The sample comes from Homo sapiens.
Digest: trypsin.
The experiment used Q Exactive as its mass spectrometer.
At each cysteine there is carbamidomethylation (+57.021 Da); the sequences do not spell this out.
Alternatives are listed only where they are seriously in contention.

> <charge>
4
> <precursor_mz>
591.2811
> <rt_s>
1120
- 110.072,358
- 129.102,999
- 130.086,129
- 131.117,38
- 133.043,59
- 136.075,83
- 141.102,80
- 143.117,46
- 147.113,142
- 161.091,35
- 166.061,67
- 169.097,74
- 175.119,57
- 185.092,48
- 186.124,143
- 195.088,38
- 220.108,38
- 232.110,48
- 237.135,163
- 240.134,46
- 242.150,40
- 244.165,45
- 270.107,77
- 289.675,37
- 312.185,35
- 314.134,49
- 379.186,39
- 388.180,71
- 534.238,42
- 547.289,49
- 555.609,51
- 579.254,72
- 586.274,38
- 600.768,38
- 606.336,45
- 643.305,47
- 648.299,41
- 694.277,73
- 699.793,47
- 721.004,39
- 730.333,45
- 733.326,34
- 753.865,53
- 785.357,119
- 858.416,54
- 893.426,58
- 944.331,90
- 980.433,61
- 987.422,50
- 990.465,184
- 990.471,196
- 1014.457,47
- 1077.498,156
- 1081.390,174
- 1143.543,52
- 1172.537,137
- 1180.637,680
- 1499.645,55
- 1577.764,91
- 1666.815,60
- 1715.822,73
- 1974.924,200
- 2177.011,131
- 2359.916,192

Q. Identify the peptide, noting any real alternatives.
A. GKSDPYHATSGALSPAKDCGSQK
Match probability: 0.99
Competing matches: -

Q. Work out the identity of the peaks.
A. y1-H2O at 129.10, H immonium at 110.07, y19 at 1974.92, y9 at 990.47, y10 at 1077.50, b2 at 186.12, y1 at 147.11, b12 at 1172.54, y21 at 2177.01, y1-NH3 at 130.09, b7 at 785.36, y16 at 1577.76, Y immonium at 136.08, b2-NH3 at 169.10, y6 at 694.28, y5 at 579.25, b4 at 388.18, C(cam) immonium at 133.04, y8 at 893.43, y15++ at 753.87, b13++ at 643.31, b6 at 648.30, int(GAL) at 242.15